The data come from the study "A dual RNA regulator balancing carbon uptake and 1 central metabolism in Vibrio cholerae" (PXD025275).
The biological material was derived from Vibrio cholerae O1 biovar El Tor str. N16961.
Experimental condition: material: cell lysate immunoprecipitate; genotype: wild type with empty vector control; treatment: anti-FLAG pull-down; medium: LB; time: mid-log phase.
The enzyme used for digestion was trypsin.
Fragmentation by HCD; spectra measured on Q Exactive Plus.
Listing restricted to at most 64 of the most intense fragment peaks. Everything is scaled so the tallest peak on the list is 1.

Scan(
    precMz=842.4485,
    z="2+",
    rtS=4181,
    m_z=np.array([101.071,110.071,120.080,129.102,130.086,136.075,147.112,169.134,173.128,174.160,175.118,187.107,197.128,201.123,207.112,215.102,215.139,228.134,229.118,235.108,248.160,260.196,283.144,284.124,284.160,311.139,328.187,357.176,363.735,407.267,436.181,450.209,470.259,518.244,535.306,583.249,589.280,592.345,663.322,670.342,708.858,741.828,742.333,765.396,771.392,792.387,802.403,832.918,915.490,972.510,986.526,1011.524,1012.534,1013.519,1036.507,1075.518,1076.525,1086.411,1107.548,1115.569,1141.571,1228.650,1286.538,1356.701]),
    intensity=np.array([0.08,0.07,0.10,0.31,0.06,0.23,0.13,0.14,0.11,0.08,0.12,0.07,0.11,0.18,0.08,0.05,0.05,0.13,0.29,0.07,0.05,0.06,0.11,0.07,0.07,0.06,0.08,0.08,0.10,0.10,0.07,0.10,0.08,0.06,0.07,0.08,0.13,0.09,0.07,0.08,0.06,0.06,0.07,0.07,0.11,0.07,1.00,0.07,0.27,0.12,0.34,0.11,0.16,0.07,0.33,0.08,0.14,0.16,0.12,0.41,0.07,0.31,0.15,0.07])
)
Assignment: VEVQLEALPEQSSVR (very high, 99%)
Mods: none
Molecular formula: C72H122N20O26
Explained intensity: 40%
Cleavages seen: 8 of 14
Protein: Cyclic pyranopterin monophosphate synthase (moaC, Q9KT79)
Protein positions: 85-99
Neutral mass: 1682.882 Da
Stretches of unproven order: V1-E2, P9-V14
Fragment assignments: 175.12 y1 | 802.40 y7 | 915.49 y8 | 986.53 y9 | 1115.57 y10 | 1228.65 y11 | 1356.70 y12 | 229.12 b2 | 328.19 b3 | 670.34 y12-NH3^2 | 201.12 a2 | 357.18 int EVQ | 470.26 int EVQL | 101.07 imm. Q